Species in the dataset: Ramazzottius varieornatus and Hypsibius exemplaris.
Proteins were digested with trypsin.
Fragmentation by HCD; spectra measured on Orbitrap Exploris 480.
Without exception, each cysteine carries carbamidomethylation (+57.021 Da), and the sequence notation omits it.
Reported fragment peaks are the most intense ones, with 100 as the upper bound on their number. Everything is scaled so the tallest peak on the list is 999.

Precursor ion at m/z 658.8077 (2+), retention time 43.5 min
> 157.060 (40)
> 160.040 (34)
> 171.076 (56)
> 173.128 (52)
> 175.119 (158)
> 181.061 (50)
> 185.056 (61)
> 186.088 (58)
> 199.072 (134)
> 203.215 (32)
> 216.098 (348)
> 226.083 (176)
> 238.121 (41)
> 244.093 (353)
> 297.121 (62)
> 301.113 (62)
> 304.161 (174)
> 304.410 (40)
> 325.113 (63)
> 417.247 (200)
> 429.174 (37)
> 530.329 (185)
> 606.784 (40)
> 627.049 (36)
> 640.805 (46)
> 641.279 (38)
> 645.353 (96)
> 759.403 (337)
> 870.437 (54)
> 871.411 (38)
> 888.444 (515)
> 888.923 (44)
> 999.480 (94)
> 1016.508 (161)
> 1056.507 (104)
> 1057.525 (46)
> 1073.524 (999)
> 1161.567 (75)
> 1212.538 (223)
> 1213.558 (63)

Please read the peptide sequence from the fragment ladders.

The 2+ precursor at m/z 658.8077 corresponds to a neutral mass of 1315.601 Da.

For the y series, read from the C-terminus and start from water plus a proton (19.018):
y1 175.119: +156.101 = R
y2 304.161: +129.042 = E
y3 417.247: +113.086 = L/I
y4 530.329: +113.082 = L/I
y5 645.353: +115.024 = D
y6 759.403: +114.050 = N
y7 888.444: +129.041 = E
y8 1016.508: +128.064 = Q
y9 1073.524: +57.016 = G
How far from the last y ion to MH+? 243.08 = a gap consistent with D + Q, or E + N, or G + W

b ladder from the N-terminus, baseline proton = 1.007:
b2 244.093: +243.086 = a gap consistent with D + Q, or E + N, or G + W
b3 301.113: +57.020 = G
b4 429.174: +128.061 = Q

Putting the steps together: [243.086]GQENDLLER. This is not a full sequence. Read L as L or I.

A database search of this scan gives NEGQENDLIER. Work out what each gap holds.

243.086 = NE (calculated 243.086)
The peptide's calculated mass is 1315.600 Da.

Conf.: 99%
Fragment assignments: 175.119 y1 | 304.161 y2 | 417.247 y3 | 530.329 y4 | 645.353 y5 | 759.403 y6 | 888.444 y7 | 1016.508 y8 | 1073.524 y9 | 244.093 b2 | 301.113 b3 | 429.174 b4 | 870.437 y7-H2O | 871.411 y7-NH3 | 999.480 y8-NH3 | 1056.507 y9-NH3 | 226.083 b2-H2O | 216.098 a2 | 186.088 int. GQ